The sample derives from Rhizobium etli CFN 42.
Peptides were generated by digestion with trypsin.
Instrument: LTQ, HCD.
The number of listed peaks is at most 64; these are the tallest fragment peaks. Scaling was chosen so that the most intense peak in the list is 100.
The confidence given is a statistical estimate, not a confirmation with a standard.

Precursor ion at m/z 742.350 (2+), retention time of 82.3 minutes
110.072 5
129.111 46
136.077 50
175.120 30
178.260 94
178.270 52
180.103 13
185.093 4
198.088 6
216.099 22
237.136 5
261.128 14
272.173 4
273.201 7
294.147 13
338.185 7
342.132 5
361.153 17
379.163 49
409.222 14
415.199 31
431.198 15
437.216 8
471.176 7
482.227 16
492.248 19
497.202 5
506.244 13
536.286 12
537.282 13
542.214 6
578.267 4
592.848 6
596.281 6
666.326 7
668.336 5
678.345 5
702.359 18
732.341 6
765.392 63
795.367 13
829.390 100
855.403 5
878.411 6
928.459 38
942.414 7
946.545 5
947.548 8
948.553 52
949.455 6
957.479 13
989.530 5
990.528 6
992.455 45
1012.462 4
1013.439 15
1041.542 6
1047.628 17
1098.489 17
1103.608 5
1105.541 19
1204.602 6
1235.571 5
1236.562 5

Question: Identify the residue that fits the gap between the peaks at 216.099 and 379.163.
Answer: Gap of 163.064 observed, consistent with residue mass 163.063 for tyrosine (Y).

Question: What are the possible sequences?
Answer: NTYIYPPEPSM[+15.9949]R
Confidence: firm, 99%

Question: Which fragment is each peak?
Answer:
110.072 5 ?
129.111 46 ?
136.077 50 immonium Y
175.120 30 y1
178.260 94 ?
178.270 52 ?
180.103 13 ?
185.093 4 ?
198.088 6 b2-H2O
216.099 22 b2
237.136 5 ?
261.128 14 ?
272.173 4 ?
273.201 7 ?
294.147 13 ?
338.185 7 ?
342.132 5 ?
361.153 17 b3-H2O
379.163 49 b3
409.222 14 ?
415.199 31 y7^2+
431.198 15 ?
437.216 8 ?
471.176 7 ?
482.227 16 ?
492.248 19 b4
497.202 5 ?
506.244 13 y4
536.286 12 ?
537.282 13 ?
542.214 6 ?
578.267 4 ?
592.848 6 ?
596.281 6 ?
666.326 7 ?
668.336 5 y6-CH4SO
678.345 5 ?
702.359 18 ?
732.341 6 y6
765.392 63 y7-CH4SO
795.367 13 ?
829.390 100 y7
855.403 5 ?
878.411 6 ?
928.459 38 y8-CH4SO
942.414 7 ?
946.545 5 ?
947.548 8 ?
948.553 52 ?
949.455 6 ?
957.479 13 ?
989.530 5 ?
990.528 6 ?
992.455 45 y8
1012.462 4 ?
1013.439 15 ?
1041.542 6 y9-CH4SO
1047.628 17 ?
1098.489 17 ?
1103.608 5 ?
1105.541 19 y9
1204.602 6 y10-CH4SO
1235.571 5 ?
1236.562 5 ?

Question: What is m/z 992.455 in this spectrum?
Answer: That peak, m/z 992.455, is y8: the last 8 residues (YPPEPSMR), charge 1+.

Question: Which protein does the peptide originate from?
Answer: Methylmalonyl-CoA mutase (bhbA, Q2K286), residues 196 to 207.

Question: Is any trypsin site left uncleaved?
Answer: No, none.

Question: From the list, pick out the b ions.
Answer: b2, b3 and b4.